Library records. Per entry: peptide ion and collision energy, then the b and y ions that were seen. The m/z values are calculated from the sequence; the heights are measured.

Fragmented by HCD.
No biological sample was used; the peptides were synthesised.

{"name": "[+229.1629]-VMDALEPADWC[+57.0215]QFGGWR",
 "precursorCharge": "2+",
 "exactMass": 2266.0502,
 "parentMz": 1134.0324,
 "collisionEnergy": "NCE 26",
 "peakList": [[175.1190, 8, "y1"], [329.2386, 33, "b1"], [361.1983, 2, "y2"], [418.2197, 2, "y3"], [460.2791, 16, "b2"], [475.2412, 6, "y4"], [575.3060, 85, "b3"], [622.3096, 4, "y5"], [646.3431, 28, "b4"], [690.3011, 1, "y11++"], [750.3682, 4, "y6"], [759.4272, 37, "b5"], [888.4698, 100, "b6"], [910.3988, 5, "y7"], [985.5226, 3, "b7"], [1056.5597, 6, "b8"], [1096.4781, 78, "y8"], [1171.5867, 48, "b9"], [1211.5051, 7, "y9"], [1282.5422, 2, "y10"], [1357.6660, 4, "b10"], [1379.5950, 88, "y11"], [1508.6376, 20, "y12"], [1517.6967, 3, "b11"], [1621.7217, 12, "y13"], [1645.7551, 3, "b12"], [1692.7588, 38, "y14"], [1792.8236, 2, "b13"], [1807.7856, 9, "y15"], [1849.8451, 1, "b14"], [1906.8666, 1, "b15"], [1938.8262, 12, "y16"]]}

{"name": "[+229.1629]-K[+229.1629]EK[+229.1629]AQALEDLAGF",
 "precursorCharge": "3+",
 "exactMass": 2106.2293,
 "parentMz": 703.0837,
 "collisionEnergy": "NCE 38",
 "peakList": [[166.0863, 100, "y1"], [223.1077, 62, "y2"], [294.1448, 5, "y3"], [294.2177, 4, "b1++"], [358.7390, 4, "b2++"], [537.3679, 5, "b3++"], [572.8865, 7, "b4++"], [587.4281, 5, "b1"], [636.9158, 22, "b5++"], [672.4343, 20, "b6++"], [716.4707, 4, "b2"], [728.9764, 11, "b7++"], [793.4977, 9, "b8++"], [851.0111, 84, "b9++"], [907.5532, 5, "b10++"], [943.0717, 2, "b11++"]]}

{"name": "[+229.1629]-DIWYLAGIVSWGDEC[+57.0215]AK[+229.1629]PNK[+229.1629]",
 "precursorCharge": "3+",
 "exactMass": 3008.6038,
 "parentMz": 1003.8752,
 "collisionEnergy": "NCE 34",
 "peakList": [[345.1971, 47, "b1"], [376.2757, 64, "y1"], [458.2812, 49, "b2"], [472.8183, 14, "y4++"], [490.3187, 19, "y2"], [508.3369, 12, "y5++"], [587.3714, 100, "y3"], [588.3522, 39, "y6++"], [644.3605, 48, "b3"], [652.8735, 86, "y7++"], [710.3870, 13, "y8++"], [738.8977, 19, "y9++"], [807.4238, 51, "b4"], [831.9373, 30, "y10++"], [875.4534, 41, "y11++"], [920.5079, 49, "b5"], [924.9875, 35, "y12++"], [944.6293, 15, "y4"], [981.5296, 18, "y13++"], [991.5450, 38, "b6"], [1010.0403, 47, "y14++"], [1015.6664, 10, "y5"], [1045.5588, 35, "y15++"], [1048.5665, 42, "b7"], [1102.1010, 28, "y16++"], [1161.6505, 28, "b8"], [1183.6326, 13, "y17++"], [1212.1271, 21, "b17++"], [1260.7190, 11, "b9"], [1276.6722, 8, "y18++"], [1476.7881, 13, "y9"], [1749.8994, 7, "y11"]]}

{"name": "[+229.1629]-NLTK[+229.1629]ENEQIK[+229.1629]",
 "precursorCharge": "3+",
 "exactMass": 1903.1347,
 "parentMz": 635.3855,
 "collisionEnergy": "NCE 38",
 "peakList": [[344.2131, 64, "b1"], [376.2757, 100, "y1"], [457.2972, 33, "b2"], [458.3050, 29, "b4++"], [489.3598, 46, "y2"], [522.8263, 48, "b5++"], [558.3448, 16, "b3"], [579.8478, 40, "b6++"], [617.4184, 46, "y3"], [644.3691, 63, "b7++"], [673.9058, 21, "y7++"], [708.3984, 76, "b8++"], [724.4297, 40, "y8++"], [746.4610, 21, "y4"], [764.9404, 33, "b9++"], [780.9717, 30, "y9++"], [860.5039, 29, "y5"], [989.5465, 16, "y6"], [1044.6454, 3, "b5"], [1287.7308, 3, "b7"]]}

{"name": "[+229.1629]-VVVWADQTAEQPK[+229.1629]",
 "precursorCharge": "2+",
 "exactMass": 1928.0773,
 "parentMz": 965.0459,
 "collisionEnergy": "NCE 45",
 "peakList": [[329.2386, 100, "b1"], [376.2757, 17, "y1"], [428.3070, 81, "b2"], [473.3285, 43, "y2"], [527.3754, 43, "b3"], [601.3871, 1, "y3"], [713.4548, 9, "b4"], [730.4297, 2, "y4"], [784.4919, 5, "b5"], [801.4668, 1, "y5"], [899.5188, 8, "b6"], [1027.5774, 2, "b7"]]}

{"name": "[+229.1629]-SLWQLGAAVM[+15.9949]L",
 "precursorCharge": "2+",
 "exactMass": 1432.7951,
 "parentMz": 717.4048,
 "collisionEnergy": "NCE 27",
 "peakList": [[279.1373, 100, "y2"], [378.2057, 28, "y3"], [430.2863, 4, "b2"], [449.2428, 9, "y4"], [520.2800, 3, "y5"], [577.3014, 5, "y6"], [616.3656, 7, "b3"], [690.3855, 4, "y7"], [744.4242, 21, "b4"], [857.5082, 26, "b5"], [914.5297, 16, "b6"], [985.5668, 34, "b7"], [1056.6040, 59, "b8"], [1155.6724, 60, "b9"]]}

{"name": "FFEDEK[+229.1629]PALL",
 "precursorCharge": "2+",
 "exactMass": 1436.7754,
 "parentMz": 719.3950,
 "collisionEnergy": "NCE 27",
 "peakList": [[245.1860, 22, "y2"], [295.1441, 38, "b2"], [413.2758, 76, "y4"], [424.1867, 10, "b3"], [513.2607, 17, "b6++"], [597.3057, 49, "b8++"], [645.8608, 7, "y9++"], [653.8477, 97, "b9++"], [770.5338, 18, "y5"], [899.5764, 11, "y6"], [1014.6033, 28, "y7"], [1025.5142, 100, "b6"], [1143.6459, 38, "y8"], [1193.6040, 9, "b8"]]}

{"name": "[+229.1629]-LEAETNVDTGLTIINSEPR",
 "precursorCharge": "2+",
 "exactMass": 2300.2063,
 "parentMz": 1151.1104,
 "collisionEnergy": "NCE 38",
 "peakList": [[175.1190, 34, "y1"], [272.1717, 100, "y2"], [343.2543, 43, "b1"], [401.2143, 3, "y3"], [472.2969, 71, "b2"], [488.2463, 10, "y4"], [543.3340, 31, "b3"], [602.2892, 9, "y5"], [672.3766, 38, "b4"], [715.3734, 7, "y6"], [773.4243, 20, "b5"], [828.4574, 8, "y7"], [887.4672, 31, "b6"], [929.5051, 5, "y8"], [986.5356, 13, "b7"], [1042.5891, 3, "y9"], [1099.6106, 8, "y10"], [1101.5625, 24, "b8"], [1200.6583, 38, "y11"], [1202.6102, 7, "b9"], [1259.6317, 10, "b10"], [1315.6852, 9, "y12"], [1372.7157, 5, "b11"], [1414.7537, 4, "y13"], [1473.7634, 2, "b12"], [1528.7965, 3, "y14"], [1629.8442, 4, "y15"], [1829.9240, 3, "y17"]]}

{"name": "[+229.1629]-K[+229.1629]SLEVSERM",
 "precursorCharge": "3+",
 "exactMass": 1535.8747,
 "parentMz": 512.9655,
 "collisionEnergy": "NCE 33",
 "peakList": [[150.0583, 18, "y1"], [294.2177, 30, "b1++"], [306.1594, 46, "y2"], [337.7337, 26, "b2++"], [394.2757, 27, "b3++"], [435.2020, 3, "y3"], [458.7970, 100, "b4++"], [508.3312, 62, "b5++"], [522.2341, 11, "y4"], [551.8472, 63, "b6++"], [587.4281, 2, "b1"], [616.3685, 74, "b7++"], [621.3025, 23, "y5"], [750.3451, 15, "y6"], [863.4291, 6, "y7"], [916.5868, 2, "b4"], [950.4612, 11, "y8"]]}

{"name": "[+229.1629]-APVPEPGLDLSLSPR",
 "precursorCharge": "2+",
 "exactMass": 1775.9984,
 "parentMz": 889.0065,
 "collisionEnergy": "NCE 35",
 "peakList": [[175.1190, 14, "y1"], [272.1717, 11, "y2"], [301.2073, 100, "b1"], [359.2037, 6, "y3"], [398.2601, 18, "b2"], [472.2878, 4, "y4"], [497.3285, 45, "b3"], [527.7982, 14, "y10++"], [559.3198, 7, "y5"], [640.8459, 7, "y12++"], [672.4039, 56, "y6"], [723.4238, 26, "b5"], [738.9065, 3, "y14++"], [787.4308, 6, "y7"], [957.5364, 4, "y9"], [990.5822, 3, "b8"], [1054.5891, 53, "y10"], [1105.6091, 16, "b9"], [1183.6317, 5, "y11"], [1280.6844, 57, "y12"], [1305.7252, 3, "b11"], [1379.7529, 4, "y13"], [1476.8057, 58, "y14"], [1505.8413, 3, "b13"], [1602.8940, 7, "b14"]]}

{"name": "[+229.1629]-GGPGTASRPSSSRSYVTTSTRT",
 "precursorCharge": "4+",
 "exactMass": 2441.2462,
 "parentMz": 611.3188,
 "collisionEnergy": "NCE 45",
 "peakList": [[120.0655, 11, "y1"], [276.1666, 10, "y2"], [287.1917, 20, "b1"], [344.2131, 80, "b2"], [377.2143, 9, "y3"], [441.2659, 5, "b3"], [457.2563, 26, "b8++"], [464.2463, 32, "y4"], [476.5899, 11, "b13+++"], [498.2874, 60, "b4"], [549.2987, 7, "b10++"], [565.2940, 65, "y5"], [586.3069, 100, "y10++"], [592.8147, 9, "b11++"], [599.3350, 56, "b5"], [636.3307, 19, "b12++"], [666.3417, 62, "y6"], [670.3721, 24, "b6"], [716.8550, 7, "y13++"], [723.0362, 7, "b20+++"], [765.4101, 36, "y7"], [928.4734, 6, "y8"], [1015.5055, 14, "y9"]]}

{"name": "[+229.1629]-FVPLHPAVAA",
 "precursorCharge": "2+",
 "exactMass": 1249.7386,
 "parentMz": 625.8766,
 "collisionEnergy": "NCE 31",
 "peakList": [[161.0921, 2, "y2"], [260.1605, 6, "y3"], [377.2386, 7, "b1"], [412.2550, 81, "b5++"], [428.2504, 45, "y5"], [460.7814, 20, "b6++"], [476.3070, 33, "b2"], [496.3000, 100, "b7++"], [545.8342, 66, "b8++"], [565.3093, 2, "y6"], [573.3598, 4, "b3"], [581.3527, 29, "b9++"], [686.4438, 63, "b4"], [823.5027, 68, "b5"]]}

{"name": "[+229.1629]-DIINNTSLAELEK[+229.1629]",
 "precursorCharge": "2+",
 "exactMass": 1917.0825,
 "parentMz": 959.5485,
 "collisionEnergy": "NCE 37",
 "peakList": [[345.1971, 100, "b1"], [376.2757, 52, "y1"], [458.2812, 72, "b2"], [505.3183, 26, "y2"], [571.3653, 42, "b3"], [618.4024, 32, "y3"], [685.4082, 27, "b4"], [747.4450, 21, "y4"], [799.4511, 21, "b5"], [818.4821, 29, "y5"], [900.4988, 16, "b6"], [931.5662, 12, "y6"], [987.5308, 19, "b7"], [1018.5982, 20, "y7"], [1100.6149, 12, "b8"], [1119.6459, 14, "y8"], [1171.6520, 12, "b9"], [1233.6888, 10, "y9"], [1300.6946, 14, "b10"], [1347.7317, 15, "y10"], [1413.7787, 5, "b11"], [1460.8158, 9, "y11"], [1542.8213, 5, "b12"], [1573.8999, 3, "y12"]]}